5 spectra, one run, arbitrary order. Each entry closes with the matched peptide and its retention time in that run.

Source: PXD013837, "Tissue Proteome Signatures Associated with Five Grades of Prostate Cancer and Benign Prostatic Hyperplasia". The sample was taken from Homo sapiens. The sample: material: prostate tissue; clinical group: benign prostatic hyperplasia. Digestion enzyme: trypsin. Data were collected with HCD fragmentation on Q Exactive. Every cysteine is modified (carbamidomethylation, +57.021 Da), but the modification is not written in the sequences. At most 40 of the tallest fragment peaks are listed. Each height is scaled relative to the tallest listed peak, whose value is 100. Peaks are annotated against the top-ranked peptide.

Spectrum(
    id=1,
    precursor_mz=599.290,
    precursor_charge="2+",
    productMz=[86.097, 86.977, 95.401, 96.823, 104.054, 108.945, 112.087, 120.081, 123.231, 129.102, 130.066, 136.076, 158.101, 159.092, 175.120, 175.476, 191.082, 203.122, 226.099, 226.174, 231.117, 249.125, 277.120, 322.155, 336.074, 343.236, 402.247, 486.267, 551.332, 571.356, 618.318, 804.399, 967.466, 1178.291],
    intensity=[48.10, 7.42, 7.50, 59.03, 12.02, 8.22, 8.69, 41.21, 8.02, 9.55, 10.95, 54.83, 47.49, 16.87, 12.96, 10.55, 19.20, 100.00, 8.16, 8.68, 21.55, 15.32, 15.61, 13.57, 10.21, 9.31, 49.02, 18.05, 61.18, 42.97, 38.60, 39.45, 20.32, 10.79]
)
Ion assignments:
104.054,imm. M
112.087,imm. R-NH3
136.076,imm. Y
159.092,imm. W
175.120,y_1
203.122,a_2
231.117,b_2
402.247,y_4
618.318,y_6
804.399,y_7
967.466,y_8
Putative peptide: MVYWTDVAGR
Match probability: 99%
Eluted at 56.2 min

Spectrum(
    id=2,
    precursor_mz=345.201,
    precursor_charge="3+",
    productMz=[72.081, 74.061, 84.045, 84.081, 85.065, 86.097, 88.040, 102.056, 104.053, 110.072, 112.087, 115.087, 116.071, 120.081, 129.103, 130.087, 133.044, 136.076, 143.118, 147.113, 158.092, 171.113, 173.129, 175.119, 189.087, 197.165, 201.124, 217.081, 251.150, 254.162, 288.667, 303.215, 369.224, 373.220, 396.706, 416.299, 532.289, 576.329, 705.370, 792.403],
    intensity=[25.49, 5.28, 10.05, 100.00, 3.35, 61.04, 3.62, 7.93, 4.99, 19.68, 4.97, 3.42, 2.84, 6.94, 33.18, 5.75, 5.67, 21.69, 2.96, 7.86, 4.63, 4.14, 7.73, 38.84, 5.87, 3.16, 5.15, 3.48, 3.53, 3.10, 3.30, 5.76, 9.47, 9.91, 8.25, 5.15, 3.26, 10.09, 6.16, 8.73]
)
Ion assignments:
84.045,imm. E-H2O
84.081,imm. K-NH3
86.097,imm. L/I
102.056,imm. E
112.087,imm. R-NH3
133.044,imm. C(cam)
158.092,y_1-NH3
175.119,y_1
288.667,y_4²⁺
303.215,y_2
396.706,y_6²⁺
416.299,y_3
576.329,y_4
705.370,y_5
792.403,y_6
Putative peptide: KLSECLKR
Match probability: 99%
Eluted at 17.8 min

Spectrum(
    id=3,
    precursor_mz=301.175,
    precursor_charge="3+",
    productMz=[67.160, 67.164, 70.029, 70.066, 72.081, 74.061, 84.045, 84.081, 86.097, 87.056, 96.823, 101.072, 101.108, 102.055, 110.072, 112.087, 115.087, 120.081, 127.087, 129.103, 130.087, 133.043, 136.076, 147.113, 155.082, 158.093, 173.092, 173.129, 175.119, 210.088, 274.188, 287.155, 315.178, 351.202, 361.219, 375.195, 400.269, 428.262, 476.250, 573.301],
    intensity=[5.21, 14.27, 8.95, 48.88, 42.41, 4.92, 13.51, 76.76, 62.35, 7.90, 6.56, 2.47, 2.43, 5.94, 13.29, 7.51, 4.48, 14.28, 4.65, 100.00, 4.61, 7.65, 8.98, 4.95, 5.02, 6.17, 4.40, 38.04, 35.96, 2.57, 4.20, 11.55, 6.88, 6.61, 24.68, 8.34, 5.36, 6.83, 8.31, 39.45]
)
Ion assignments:
70.066,imm. P
72.081,imm. V
84.081,imm. K-NH3
86.097,imm. L/I
101.108,imm. K
112.087,imm. R-NH3
158.093,y_1-NH3
173.129,a_2
175.119,y_1
274.188,y_2
287.155,y_5²⁺
351.202,y_6²⁺
361.219,y_3
476.250,y_4
573.301,y_5
Putative peptide: SLKPDSVR
Match probability: 99%
Eluted at 18.1 min

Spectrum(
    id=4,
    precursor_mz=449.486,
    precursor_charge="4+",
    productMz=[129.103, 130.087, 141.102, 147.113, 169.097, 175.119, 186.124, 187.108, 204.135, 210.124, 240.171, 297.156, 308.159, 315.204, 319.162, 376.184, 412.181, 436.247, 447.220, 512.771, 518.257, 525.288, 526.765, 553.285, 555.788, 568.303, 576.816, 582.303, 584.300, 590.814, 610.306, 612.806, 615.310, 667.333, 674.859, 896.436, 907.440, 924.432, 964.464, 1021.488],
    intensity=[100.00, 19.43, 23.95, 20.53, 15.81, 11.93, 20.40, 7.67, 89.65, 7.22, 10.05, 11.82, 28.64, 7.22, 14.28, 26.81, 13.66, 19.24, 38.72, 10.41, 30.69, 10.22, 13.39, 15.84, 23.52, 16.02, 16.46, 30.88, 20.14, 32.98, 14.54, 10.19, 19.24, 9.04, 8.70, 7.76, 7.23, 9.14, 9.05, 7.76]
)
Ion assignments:
129.103,b_2²⁺
130.087,y_1-NH3
141.102,internal-AP-CO
147.113,y_1
169.097,internal-AP
186.124,y_2-H2O
187.108,y_2-NH3
204.135,y_2
240.171,b_2-NH3
297.156,internal-GAPA
308.159,y_7²⁺
319.162,y_3
376.184,y_4
412.181,internal-PAAGD
447.220,y_5
518.257,y_6
555.788,y_13²⁺
582.303,b_14-NH3²⁺
584.300,y_14²⁺
590.814,b_14²⁺
612.806,y_15²⁺
615.310,y_7
674.859,b_16²⁺
Putative peptide: KKAEGGGGGGRPGAPAAGDGK
Match probability: 99%
Eluted at 13.4 min

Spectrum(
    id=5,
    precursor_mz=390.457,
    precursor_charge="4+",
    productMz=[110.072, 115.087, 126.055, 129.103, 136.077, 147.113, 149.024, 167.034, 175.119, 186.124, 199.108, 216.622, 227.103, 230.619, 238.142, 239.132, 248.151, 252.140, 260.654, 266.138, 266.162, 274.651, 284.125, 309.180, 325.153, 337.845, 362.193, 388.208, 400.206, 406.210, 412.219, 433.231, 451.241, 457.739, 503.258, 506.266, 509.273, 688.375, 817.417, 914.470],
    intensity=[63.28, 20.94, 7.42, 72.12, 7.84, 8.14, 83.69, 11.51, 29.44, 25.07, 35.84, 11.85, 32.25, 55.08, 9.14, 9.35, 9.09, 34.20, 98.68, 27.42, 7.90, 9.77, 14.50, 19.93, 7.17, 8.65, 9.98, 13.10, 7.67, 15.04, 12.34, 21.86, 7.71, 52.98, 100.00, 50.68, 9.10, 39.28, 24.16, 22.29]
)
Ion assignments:
110.072,imm. H
175.119,y_1
186.124,internal-GK
199.108,internal-PE-CO
227.103,internal-PE
230.619,b_4-NH3²⁺
239.132,b_4²⁺
248.151,b_2-H2O
266.138,b_5-NH3²⁺
266.162,b_2
274.651,b_5²⁺
284.125,internal-PEG
337.845,y_10³⁺
362.193,b_3-H2O
400.206,y_8-H2O²⁺
412.219,internal-PEGK
457.739,y_9²⁺
503.258,y_5
506.266,y_10²⁺
509.273,internal-PPEGK
688.375,y_7
817.417,y_8
914.470,y_9
Putative peptide: HKNPAPPEGKPSSGR
Match probability: 99%
Eluted at 13.7 min